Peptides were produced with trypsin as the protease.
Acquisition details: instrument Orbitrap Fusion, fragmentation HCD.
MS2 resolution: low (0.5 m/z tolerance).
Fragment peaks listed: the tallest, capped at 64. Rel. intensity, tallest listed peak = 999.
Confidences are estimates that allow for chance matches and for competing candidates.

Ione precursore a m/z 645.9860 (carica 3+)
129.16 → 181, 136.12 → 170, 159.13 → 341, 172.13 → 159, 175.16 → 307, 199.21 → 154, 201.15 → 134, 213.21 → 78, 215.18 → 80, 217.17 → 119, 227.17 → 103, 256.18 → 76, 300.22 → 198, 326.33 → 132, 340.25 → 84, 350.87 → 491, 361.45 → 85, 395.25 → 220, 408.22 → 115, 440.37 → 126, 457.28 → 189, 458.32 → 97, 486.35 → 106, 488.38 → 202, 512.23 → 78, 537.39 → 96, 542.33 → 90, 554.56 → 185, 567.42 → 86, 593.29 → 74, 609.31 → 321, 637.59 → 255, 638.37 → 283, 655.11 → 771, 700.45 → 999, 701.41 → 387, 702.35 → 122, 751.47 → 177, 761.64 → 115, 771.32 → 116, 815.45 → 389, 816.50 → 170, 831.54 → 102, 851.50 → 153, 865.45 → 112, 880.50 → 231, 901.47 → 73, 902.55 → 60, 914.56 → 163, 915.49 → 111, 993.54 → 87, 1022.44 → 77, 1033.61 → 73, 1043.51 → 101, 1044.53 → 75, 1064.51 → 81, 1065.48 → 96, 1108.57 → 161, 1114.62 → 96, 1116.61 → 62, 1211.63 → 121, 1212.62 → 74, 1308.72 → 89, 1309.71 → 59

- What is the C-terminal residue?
  R = arginine.

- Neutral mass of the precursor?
  With 1.00728 as the proton mass, (m/z − 1.00728) × 3 = 1934.936 Da.

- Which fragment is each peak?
  b2	172.13
y1	175.16
b4	340.25
y6 2+	350.87
y7 2+	408.22
y4	488.38
b11 2+	512.23
y12 2+	655.11
y6	700.45
y6 isotope	701.41
y7	815.45
y7 isotope	816.50
y8	914.56
y8 isotope	915.49
b11	1022.44
y9	1043.51
y9 isotope	1044.53
y10	1114.62
y11	1211.63
y11 isotope	1212.62
y12	1308.72
y12 isotope	1309.71

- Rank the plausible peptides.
  GNPASSNPPAEVDPDTVLR
Probability: 0.99

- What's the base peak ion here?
  m/z 700.45 = y6; the last 6 residues (PDTVLR), charge 1+.